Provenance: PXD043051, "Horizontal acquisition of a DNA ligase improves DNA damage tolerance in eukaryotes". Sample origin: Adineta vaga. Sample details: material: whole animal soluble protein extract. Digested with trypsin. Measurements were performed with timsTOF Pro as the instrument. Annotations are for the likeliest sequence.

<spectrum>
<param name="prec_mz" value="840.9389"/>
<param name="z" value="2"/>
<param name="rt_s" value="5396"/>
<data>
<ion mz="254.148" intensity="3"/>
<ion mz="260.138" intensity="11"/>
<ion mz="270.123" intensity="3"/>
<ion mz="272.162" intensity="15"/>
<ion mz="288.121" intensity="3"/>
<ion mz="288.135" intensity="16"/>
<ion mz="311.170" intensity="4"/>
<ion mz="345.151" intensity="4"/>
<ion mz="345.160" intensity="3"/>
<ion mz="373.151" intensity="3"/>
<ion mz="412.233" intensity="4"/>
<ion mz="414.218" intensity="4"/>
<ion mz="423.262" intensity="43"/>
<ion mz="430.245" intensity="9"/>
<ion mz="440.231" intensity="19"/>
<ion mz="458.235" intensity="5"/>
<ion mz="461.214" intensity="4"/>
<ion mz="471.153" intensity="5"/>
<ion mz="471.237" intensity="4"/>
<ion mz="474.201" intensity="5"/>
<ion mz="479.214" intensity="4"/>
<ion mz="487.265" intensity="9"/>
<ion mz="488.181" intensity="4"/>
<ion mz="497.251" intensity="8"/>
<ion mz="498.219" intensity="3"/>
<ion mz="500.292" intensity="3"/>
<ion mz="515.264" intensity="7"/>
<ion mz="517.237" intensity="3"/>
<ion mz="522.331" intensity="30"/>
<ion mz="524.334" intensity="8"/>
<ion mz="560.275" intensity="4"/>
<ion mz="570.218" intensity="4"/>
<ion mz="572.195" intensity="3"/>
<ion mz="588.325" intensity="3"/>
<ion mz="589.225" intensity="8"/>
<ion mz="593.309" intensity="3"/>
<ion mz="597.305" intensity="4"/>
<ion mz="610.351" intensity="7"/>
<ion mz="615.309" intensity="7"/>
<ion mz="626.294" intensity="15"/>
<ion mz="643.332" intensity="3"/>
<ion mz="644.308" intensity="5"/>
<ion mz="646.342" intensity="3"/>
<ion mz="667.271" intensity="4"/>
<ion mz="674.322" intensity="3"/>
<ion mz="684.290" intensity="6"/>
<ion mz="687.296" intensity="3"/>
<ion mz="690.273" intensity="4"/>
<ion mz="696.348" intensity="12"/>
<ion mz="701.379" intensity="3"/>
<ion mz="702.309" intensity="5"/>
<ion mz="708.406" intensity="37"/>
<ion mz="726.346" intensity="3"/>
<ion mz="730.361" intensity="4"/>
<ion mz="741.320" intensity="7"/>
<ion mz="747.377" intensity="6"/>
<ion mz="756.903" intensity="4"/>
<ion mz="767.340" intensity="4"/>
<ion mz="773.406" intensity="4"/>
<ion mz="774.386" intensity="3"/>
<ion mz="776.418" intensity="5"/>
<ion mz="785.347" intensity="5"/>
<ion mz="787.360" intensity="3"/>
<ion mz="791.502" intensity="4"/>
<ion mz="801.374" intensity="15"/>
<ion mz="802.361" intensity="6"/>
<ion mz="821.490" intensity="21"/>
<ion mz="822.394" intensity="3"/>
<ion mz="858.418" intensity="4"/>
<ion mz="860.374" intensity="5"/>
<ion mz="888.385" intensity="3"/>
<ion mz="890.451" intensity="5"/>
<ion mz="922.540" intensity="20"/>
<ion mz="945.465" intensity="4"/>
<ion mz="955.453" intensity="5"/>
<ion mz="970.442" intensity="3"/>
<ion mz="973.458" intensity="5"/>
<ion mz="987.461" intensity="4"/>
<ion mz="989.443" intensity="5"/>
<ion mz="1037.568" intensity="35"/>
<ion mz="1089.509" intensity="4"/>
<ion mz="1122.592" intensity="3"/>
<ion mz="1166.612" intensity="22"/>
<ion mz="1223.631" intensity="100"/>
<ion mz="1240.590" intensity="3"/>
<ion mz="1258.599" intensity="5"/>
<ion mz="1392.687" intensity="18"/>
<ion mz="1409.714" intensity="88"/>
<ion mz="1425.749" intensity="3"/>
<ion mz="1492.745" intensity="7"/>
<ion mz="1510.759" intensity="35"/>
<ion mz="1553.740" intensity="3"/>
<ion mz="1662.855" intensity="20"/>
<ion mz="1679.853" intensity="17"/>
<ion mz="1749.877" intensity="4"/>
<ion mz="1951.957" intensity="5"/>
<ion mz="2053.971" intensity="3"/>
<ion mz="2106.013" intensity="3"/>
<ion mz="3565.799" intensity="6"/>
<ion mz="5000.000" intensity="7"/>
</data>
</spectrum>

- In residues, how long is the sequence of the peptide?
  Residues: 14.

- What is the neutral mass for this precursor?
  1679.863 Da, the result of (m/z minus 1.00728) times 2.

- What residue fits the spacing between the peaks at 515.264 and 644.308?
  The step is 129.044; glutamate (E) has residue mass 129.043 and matches it.

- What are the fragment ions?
  423.262 → y3 +YLK
522.331 → y4 +V
708.406 → y5 +W
821.490 → y6 +L
922.540 → y7 +T
1037.568 → y8 +D
1166.612 → y9 +E
1223.631 → y10 +G
1409.714 → y11 +W
1510.759 → y12 +T
272.162 → b3 +GIT
458.235 → b4 +W
515.264 → b5 +G
644.308 → b6 +E
860.374 → b8 +DT
973.458 → b9 +L
1258.599 → b11 +WV
1392.687 → y11-NH3
696.348 → y11-H2O++
1492.745 → y12-H2O
747.377 → y12-NH3++
254.148 → b3-H2O
440.231 → b4-H2O
497.251 → b5-H2O
626.294 → b6-H2O
741.320 → b7-H2O
955.453 → b9-H2O
1240.590 → b11-H2O
430.245 → a4
487.265 → a5
945.465 → a9
260.138 → int TW-CO
270.123 → int TW-H2O
288.135 → int TW
373.151 → int WGE
474.201 → int TWGE
488.181 → int WGED

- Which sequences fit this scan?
  GITWGEDTLWVYLK
Estimated probability: 99%
Competing matches: none in contention